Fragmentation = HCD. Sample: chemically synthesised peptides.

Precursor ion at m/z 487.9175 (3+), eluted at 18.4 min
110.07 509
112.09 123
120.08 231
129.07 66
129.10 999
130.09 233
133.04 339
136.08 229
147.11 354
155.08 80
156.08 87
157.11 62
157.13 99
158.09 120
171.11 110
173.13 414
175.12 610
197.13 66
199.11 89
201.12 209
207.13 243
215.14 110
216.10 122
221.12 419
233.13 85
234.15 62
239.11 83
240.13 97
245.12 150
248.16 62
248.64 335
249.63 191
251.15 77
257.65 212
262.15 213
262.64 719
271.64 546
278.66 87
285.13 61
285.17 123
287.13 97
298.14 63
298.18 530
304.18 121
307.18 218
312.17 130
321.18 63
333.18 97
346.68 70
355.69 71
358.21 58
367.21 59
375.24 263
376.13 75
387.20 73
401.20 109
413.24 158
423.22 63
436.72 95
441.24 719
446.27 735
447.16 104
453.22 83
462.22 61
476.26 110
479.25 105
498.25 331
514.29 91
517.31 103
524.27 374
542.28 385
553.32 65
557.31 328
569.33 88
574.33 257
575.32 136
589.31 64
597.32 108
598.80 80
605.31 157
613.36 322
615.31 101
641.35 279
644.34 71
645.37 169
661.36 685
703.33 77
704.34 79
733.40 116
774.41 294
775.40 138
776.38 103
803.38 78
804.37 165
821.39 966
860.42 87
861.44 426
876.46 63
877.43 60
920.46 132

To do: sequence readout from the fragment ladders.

With m/z 487.9175 and charge 3+, the precursor has a neutral mass of 1460.731 Da.

The y ions, taken from the C-terminus, build up from water plus a proton (19.018):
y1 175.12: +156.10 = R
y2 262.15: +87.03 = S
y3 375.24: +113.09 = L/I
y4 446.27: +71.03 = A
y5 574.33: +128.06 = Q
y6 661.36: +87.03 = S
y7 821.39: +160.03 = C(+57.02)
y8 920.46: +99.07 = V
Beyond the last y ion, up to the whole peptide (MH+): 541.28 = an unassigned stretch

b ladder (N-terminus first), start = proton (1.007):
b2 304.18: +303.17 = a mass that would fit F + R
b3 441.24: +137.06 = H
b4 542.28: +101.04 = T
b5 641.35: +99.07 = V

From these steps alone: <303.17>HTVC(+57.02)SQALSR. Any L could be I.

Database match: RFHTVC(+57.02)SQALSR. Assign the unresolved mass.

RF weighs 303.170, for the gap of 303.17.
Its calculated mass is 1460.731 Da, and the precursor gives 1460.731.

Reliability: 99%
Marked peaks: immonium H = 110.07, immonium R-NH3 = 112.09, immonium F = 120.08, immonium C(cam) = 133.04, y1-H2O = 157.11, y1-NH3 = 158.09, int(TV-CO) = 173.13, y1 = 175.12, int(TV) = 201.12, int(SQ) = 216.10, b3^2 = 221.12, int(HT) = 239.11, y2-NH3 = 245.12, y2 = 262.15, b4-H2O^2 = 262.64, b4^2 = 271.64, y5-H2O^2 = 278.66, int(FH) = 285.13, int(SQA) = 287.13, b2 = 304.18, b5-H2O^2 = 312.17, b5^2 = 321.18, y3-NH3 = 358.21, y3 = 375.24, int(C(+57.02)SQ) = 376.13, b6^2 = 401.20, a3 = 413.24, b3-H2O = 423.22, b3 = 441.24, y4 = 446.27, int(C(+57.02)SQA) = 447.16, a4 = 514.29, b4-H2O = 524.27, b4 = 542.28, y5-NH3 = 557.31, y5 = 574.33, a5 = 613.36, b5 = 641.35, y6 = 661.36, y7-H2O = 803.38, y7-NH3 = 804.37, y7 = 821.39, y8 = 920.46